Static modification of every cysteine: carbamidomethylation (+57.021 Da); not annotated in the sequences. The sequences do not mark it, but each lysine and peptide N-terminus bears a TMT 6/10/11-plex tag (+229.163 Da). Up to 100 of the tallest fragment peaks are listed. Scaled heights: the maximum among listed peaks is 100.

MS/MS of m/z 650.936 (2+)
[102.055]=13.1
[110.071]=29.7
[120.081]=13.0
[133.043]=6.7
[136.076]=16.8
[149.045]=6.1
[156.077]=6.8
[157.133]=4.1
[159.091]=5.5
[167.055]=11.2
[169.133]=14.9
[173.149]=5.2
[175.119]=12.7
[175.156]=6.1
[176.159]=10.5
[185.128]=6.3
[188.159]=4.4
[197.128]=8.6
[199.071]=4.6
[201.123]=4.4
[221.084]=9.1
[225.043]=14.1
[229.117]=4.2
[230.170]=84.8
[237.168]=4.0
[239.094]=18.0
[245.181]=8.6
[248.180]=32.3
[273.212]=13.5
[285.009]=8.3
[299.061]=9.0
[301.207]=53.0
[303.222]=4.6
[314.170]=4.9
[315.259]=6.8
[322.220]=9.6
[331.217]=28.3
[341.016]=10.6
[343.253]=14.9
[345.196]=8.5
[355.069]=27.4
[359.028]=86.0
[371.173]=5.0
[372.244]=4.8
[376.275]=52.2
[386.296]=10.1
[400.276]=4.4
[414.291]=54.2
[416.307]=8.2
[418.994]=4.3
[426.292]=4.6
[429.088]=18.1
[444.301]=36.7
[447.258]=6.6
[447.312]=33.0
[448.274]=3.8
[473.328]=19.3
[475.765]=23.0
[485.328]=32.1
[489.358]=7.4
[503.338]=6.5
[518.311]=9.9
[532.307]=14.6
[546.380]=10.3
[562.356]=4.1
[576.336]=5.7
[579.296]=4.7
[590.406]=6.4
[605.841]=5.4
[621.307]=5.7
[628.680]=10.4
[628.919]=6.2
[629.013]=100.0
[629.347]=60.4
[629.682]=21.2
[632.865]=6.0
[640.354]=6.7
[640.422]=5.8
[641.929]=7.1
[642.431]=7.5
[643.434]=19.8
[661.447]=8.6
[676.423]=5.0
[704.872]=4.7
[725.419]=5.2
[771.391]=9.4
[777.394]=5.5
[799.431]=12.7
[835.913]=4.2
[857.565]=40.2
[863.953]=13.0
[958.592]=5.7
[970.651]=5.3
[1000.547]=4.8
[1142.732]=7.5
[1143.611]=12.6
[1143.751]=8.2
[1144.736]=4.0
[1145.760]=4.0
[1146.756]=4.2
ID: TLPVATLK
Certainty: 99%
Matched intensity: 23%
Termini: one end was not made by the enzyme
Peak annotations: 230.170 [tag ion]; 303.222 [a1+]; 322.220 [y4-H2O++]; 331.217 [b1+]; 372.244 [y5-NH3++]; 376.275 [y1+]; 416.307 [a2+]; 426.292 [b2-H2O+]; 444.301 [b2+]; 489.358 [y2+]; 590.406 [y3+]; 640.422 [b4+]; 641.929 [parent-H2O++]; 642.431 [parent-H2O++ isotope]; 643.434 [y4-H2O+]; 661.447 [y4+]; 857.565 [y6+]; 970.651 [y7+]

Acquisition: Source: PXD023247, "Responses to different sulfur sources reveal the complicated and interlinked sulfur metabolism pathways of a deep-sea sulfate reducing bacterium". Organism(s): Oceanidesulfovibrio marinus. The sample: run type: fraction series; strain: CS1; material: cells. Cleavage enzyme: trypsin. Peptides were fragmented with HCD and the spectra were recorded on Q Exactive Plus.